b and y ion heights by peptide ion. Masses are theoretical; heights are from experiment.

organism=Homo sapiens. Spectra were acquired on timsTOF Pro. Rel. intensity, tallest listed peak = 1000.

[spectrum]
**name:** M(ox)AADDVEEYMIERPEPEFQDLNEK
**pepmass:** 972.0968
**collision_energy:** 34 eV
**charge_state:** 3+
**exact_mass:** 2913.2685
 mass/charge           RA          ion
======================================
     503.282         1000           y4
     619.239          451           b6
     748.282          462           b7
     751.368          659       y12^2+
     877.324          509           b8
    1084.004           69       y17^2+
    1148.526          572       y18^2+
    1148.990          659       b19^2+
    1313.087          376       y21^2+
    1348.605          376       y22^2+

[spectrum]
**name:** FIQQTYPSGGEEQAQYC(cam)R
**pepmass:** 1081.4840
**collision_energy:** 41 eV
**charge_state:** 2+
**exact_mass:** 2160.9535
 mass/charge           RA          ion
======================================
     335.150          433           y2
     389.218         1000           b3
     498.213          624           y3
     517.277          463           b4
     618.325          610           b5
     626.271          493           y4
     697.309          463           y5
     781.388          727           b6
     825.367          325           y6
     878.441          338           b7
     954.410          125           y7
    1079.516           48          b10
    1083.452          130           y8
    1140.474          108           y9
    1197.495          247          y10
    1208.558          312          b11
    1284.527          147          y11
    1381.580          208          y12
    1536.697          195          b14
    1645.691          303          y14

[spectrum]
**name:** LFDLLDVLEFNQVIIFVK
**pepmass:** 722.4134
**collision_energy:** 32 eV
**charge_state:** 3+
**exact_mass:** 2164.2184
 mass/charge           RA          ion
======================================
     246.181          691           y2
     376.187         1000           b3
     393.250          750           y3
     489.271          605           b4
     506.334          744           y4
     554.332          875        y9^2+
     602.355          895           b5
     619.418          829           y5
     717.382          283           b6
     718.486          335           y6
     816.450          619           b7
     838.985          290       y14^2+
     846.545          651           y7
     929.534          540           b8
     960.588          355           y8
    1058.577          355           b9
    1107.656          349           y9
    1236.699          454          y10
    1349.783          349          y11

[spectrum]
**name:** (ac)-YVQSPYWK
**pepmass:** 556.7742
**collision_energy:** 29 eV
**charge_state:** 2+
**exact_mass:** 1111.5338
 mass/charge           RA          ion
======================================
     305.150          490           b2
     333.192          900           y2
     496.255         1000           y3
     520.240          415           b4
     617.293          187           b5
     780.356          353           b6
     966.436          170           b7

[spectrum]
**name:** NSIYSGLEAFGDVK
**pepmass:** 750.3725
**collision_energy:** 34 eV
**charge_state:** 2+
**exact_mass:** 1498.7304
 mass/charge           RA          ion
======================================
     202.082          536           b2
     246.181          187           y2
     315.166          255           b3
     361.208          323           y3
     418.230          337           y4
     478.230          643           b4
     565.262          241           b5
     565.298          173           y5
     622.283          232           b6
     636.335          524           y6
     735.367          266           b7
     765.378          615           y7
     864.410          195           b8
     878.462          187           y8
     935.447          119           b9
     935.483         1000           y9
    1022.515          510          y10
    1082.515          105          b10
    1185.579          615          y11
    1298.663          207          y12
    1385.695          210          y13